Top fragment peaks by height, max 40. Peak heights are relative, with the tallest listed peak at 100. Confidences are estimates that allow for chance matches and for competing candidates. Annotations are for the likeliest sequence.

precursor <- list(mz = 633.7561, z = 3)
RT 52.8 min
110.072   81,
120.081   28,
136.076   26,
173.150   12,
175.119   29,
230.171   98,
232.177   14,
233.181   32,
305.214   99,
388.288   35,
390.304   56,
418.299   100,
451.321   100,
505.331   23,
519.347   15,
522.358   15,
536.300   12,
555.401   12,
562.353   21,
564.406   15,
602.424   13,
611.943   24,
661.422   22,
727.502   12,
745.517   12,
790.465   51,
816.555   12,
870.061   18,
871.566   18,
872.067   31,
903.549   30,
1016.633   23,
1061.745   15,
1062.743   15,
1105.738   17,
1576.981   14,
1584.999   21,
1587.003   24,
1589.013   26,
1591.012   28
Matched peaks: [(451.321, "y1+ +K(tmtpro)"), (555.401, "y4++ +LLK(tmtpro)"), (418.299, "b1+ +(tmtpro)-I"), (505.331, "b2+ +S"), (562.353, "b3+ +G"), (661.422, "b4+ +V"), (790.465, "b5+ +E"), (903.549, "b6+ +L"), (1016.633, "b7+ +L"), (390.304, "a1+"), (305.214, "whole tag")]
Suggested sequence: (tmtpro)-ISGVELLK(tmtpro)K(tmtpro)
Reliability: firm, 99%
PTMs: a TMTpro tag on the N-terminus, a TMTpro tag on K8 and a TMTpro tag on K9 | Intensity explained: 43% | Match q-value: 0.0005 | Protein: Sulfotransferase 1B1 (Sult1b1, Q9QWG7) | Taxon: Mus musculus | Measured neutral mass: 1898.246 Da | Residues the ladder does not order: none

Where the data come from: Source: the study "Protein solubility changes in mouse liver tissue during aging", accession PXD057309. Species of origin: Mus musculus. Recorded for this sample: run type: fraction series; material: liver; fraction: 15. Enzyme used for proteolysis: trypsin. Fragmentation: HCD; instrument: Orbitrap Exploris 480.